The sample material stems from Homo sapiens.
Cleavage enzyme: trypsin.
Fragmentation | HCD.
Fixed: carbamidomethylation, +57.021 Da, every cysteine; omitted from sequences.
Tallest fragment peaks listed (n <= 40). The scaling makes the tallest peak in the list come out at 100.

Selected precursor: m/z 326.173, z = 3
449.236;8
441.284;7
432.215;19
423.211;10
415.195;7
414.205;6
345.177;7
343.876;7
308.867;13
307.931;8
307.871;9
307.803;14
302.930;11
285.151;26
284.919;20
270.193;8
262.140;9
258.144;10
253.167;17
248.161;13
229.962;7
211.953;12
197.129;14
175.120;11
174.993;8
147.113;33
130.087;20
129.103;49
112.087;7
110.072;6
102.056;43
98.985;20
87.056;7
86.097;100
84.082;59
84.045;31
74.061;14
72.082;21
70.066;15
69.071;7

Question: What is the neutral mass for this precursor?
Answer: It comes to 975.497 Da, via (m/z − 1.00728) × 3.

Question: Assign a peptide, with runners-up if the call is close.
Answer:
1) IREESNTK (prob. 0.99)

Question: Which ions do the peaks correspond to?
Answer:
imm L/I: 86.097
imm K-NH3: 84.082
y1-H2O: 129.103
imm E: 102.056
y1: 147.113
imm E-H2O: 84.045
y1-NH3: 130.087
y7^2+: 432.215
b2-NH3: 253.167
y1^2+: 74.061
y2: 248.161
y7-H2O^2+: 423.211
b2: 270.193
y4: 449.236
y3-NH3: 345.177
imm R-NH3: 112.087
int. REE: 415.195
imm N: 87.056

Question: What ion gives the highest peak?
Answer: m/z 86.097 is identified as imm L/I, representing the immonium ion of leucine or isoleucine.